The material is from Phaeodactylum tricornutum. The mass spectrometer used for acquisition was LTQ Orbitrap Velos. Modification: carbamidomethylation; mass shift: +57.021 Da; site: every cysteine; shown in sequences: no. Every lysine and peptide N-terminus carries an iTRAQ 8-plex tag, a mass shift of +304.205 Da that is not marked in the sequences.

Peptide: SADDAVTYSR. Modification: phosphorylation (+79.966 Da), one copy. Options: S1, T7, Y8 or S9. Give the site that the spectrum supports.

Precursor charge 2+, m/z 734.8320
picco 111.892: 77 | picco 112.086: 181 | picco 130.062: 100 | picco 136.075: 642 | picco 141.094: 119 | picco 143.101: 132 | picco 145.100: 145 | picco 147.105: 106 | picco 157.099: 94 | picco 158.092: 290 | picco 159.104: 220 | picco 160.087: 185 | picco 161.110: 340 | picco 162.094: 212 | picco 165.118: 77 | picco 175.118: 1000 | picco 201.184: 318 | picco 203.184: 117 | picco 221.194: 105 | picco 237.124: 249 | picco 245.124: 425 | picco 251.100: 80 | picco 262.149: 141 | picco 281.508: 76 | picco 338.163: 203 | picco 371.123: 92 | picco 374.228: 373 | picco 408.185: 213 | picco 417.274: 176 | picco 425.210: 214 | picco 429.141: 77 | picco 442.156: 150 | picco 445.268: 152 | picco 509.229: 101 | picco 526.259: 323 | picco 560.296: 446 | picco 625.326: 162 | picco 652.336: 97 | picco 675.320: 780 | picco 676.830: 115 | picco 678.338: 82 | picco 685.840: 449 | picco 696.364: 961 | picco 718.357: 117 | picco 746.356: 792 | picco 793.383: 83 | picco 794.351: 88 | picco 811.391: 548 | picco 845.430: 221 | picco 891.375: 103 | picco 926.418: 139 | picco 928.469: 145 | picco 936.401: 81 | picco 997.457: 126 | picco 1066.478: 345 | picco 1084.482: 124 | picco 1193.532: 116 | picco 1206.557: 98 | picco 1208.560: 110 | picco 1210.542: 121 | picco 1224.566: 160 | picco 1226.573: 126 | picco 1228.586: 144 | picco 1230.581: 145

The modification sits at S1, so the peptide is S[+79.9663]ADDAVTYSR. S1 fits y4+ at 526.259, y6+ at 696.364 and y7+ at 811.391; the alternative, T7, fails to. Supporting ion data: y4+ at 526.259, y6+ at 696.364 and y7+ at 811.391. Fit: S1, not Y8. The ion evidence from y4+ at 526.259, y6+ at 696.364 and y7+ at 811.391 matches a modified S1 and not a modification on S9.

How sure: 99%
What each peak is:
- Imm-R-NH3, 112.09
- Imm-Y, 136.08
- y1-NH3+, 158.09
- y1+, 175.12
- y2-NH3+, 245.12
- internal-YS, 251.10
- y2+, 262.15
- y3-NH3+, 408.19
- y3+, 425.21
- b2-H3PO4+, 445.27
- y4-NH3+, 509.23
- y4+, 526.26
- b3-H3PO4+, 560.30
- y5+, 625.33
- b4-H3PO4+, 675.32
- p-H3PO4++, 685.84
- y6+, 696.36
- b5-H3PO4+, 746.36
- y7-H2O+, 793.38
- y7+, 811.39
- b6-H3PO4+, 845.43
- y8+, 926.42
- y9+, 997.46